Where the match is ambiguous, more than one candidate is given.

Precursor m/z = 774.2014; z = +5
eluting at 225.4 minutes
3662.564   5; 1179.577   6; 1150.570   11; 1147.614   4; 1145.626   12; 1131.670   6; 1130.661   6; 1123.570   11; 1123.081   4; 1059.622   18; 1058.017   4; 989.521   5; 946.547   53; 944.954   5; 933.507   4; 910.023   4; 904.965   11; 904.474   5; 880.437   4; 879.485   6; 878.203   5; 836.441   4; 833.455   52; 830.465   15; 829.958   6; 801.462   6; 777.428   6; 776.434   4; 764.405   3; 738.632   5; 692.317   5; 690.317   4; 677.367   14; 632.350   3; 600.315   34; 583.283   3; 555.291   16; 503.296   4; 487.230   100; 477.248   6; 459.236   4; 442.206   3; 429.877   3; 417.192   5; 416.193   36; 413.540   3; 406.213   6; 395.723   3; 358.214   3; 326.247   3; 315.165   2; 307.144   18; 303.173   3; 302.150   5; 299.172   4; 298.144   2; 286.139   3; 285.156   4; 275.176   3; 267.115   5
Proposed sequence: EQEKIDKLMIEMDGTENKSKFGANAILGVSLAVC(cam)K (confidence 0.90)
Elemental formula: C166H280N44O55S3
Precursor error: +2.0 ppm
Share of listed intensity explained: 34%
From protein: Alpha-enolase (ENO1, P06733)
Precursor neutral mass: 3865.971 Da
Residues whose order the peaks leave open: E1-I10, E11-N24, S30-L31, C34-K35
Fragment assignments: 299.17 [internal-NAI], 307.14 [y2], 358.21 [internal-LMI], 406.21 [y3], 459.24 [y4-18], 477.25 [y4], 677.37 [y6], 776.43 [y7], 833.46 [y8], 880.44 [y25(3+)], 946.55 [y9], 1058.02 [b18-18(2+)], 1059.62 [y10], 1130.66 [y11], 1131.67 [y11 13C]

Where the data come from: Organism of origin: Homo sapiens. Sample details: material: colon mucosa biopsy; clinical group: rheumatoid arthritis, gastrointestinal healthy; method: label-free LC-MS/MS, Q Exactive Plus, positive DDA. Fragmentation type: HCD.